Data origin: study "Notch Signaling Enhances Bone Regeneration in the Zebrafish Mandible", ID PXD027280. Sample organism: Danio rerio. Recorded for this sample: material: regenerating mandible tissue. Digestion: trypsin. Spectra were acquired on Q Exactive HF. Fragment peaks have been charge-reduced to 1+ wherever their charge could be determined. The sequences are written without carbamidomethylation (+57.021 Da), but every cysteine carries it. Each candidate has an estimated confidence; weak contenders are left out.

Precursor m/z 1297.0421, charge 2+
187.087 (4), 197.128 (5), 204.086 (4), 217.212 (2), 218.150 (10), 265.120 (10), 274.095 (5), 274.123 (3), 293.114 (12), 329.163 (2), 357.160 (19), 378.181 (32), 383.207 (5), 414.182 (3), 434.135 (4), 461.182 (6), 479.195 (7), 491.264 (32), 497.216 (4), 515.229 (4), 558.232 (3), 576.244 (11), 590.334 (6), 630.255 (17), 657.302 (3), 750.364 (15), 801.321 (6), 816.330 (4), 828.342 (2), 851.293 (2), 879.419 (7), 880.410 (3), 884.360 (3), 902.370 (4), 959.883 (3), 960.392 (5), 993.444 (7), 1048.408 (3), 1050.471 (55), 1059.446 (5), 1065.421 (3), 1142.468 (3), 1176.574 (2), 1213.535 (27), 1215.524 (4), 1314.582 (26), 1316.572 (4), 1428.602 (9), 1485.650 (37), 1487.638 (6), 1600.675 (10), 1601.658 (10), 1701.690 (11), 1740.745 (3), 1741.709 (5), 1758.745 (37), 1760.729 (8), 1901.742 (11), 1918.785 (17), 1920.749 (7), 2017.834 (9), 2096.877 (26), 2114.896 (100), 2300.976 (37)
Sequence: EYWPVCGTDGNTYGNECVLCAK, 99%
Modifications: only the fixed ones
Calculated monoisotopic mass: 2592.0719 Da
Error: -0.9 ppm
Intensity explained: 83%
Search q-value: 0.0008
From protein: Si:dkey-77g12.4 (spink2.11, A0A0R4IPC1)
Stretches of unproven order: E1-Y2, G7-T8, G10-N11, N15-E16, A21-K22
Peak annotations: 218.150 -> y2, 378.181 -> y3, 491.264 -> y4, 590.334 -> y5, 750.364 -> y6, 993.444 -> y8, 1050.471 -> y9, 1213.535 -> y10, 1314.582 -> y11, 1485.650 -> y13, 1600.675 -> y14, 1758.745 -> y16, 1918.785 -> y17, 959.883 -> y17^2+, 2017.834 -> y18, 2114.896 -> y19, 2300.976 -> y20, 293.114 -> b2, 479.195 -> b3, 576.244 -> b4, 1740.745 -> y16-18, 1741.709 -> y16-17, 1901.742 -> y17-17, 2096.877 -> y19-18, 1142.468 -> y20-17^2+, 461.182 -> b3-18, 558.232 -> b4-18, 657.302 -> b5-18, 265.120 -> a2, 197.128 -> int PV, 274.123 -> int LC, 357.160 -> int PVC, 383.207 -> int WPV, 414.182 -> int PVCG, 434.135 -> int CGTD, 515.229 -> int PVCGT, 630.255 -> int PVCGTD, 960.392 -> y17^2+ 13C